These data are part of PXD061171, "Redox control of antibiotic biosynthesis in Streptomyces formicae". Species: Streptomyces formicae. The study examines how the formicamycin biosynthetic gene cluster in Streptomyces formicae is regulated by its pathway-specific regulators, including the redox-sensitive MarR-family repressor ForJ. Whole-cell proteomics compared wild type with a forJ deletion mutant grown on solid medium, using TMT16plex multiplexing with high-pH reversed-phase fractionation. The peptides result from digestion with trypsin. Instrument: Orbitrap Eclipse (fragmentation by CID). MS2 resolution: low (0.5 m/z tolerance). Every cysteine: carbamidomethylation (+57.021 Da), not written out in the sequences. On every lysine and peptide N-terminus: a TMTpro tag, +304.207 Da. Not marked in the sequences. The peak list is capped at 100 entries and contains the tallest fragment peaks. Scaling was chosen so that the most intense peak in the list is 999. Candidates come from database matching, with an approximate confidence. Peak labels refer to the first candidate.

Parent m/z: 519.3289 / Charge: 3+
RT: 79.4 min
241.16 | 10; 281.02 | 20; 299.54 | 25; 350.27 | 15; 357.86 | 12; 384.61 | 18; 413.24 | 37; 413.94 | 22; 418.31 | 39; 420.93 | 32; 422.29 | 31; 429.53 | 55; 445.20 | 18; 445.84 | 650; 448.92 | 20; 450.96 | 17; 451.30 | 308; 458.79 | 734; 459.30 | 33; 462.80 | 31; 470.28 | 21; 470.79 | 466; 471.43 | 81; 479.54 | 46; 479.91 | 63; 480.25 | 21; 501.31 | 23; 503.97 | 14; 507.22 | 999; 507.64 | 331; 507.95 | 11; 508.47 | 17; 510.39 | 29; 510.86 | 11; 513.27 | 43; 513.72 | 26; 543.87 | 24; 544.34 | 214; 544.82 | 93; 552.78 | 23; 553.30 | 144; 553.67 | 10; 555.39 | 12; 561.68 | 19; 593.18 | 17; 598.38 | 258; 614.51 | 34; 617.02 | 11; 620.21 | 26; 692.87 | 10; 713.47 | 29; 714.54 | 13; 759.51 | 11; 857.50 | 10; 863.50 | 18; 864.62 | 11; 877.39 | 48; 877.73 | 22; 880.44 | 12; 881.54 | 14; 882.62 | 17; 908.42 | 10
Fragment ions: 451.30 y1 +K | 598.38 y2 +F | 422.29 y5++ +GST | 418.31 b1 +L | 614.51 b3 +PV | 713.47 b4 +V | 479.91 b7++ +GST | 553.30 b8++ +F | 413.24 y5-H2O++ | 462.80 y6-H2O++ | 470.79 b7-H2O++ | 544.34 b8-H2O++ | 714.54 b4 isotope
Peptide matches: {"LPVVGSTFK": "high"}
Monoisotopic mass: 1554.9631 Da
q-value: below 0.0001
Observed mass: 1554.965 Da
Order taken from the database: P2-V3, G5-T7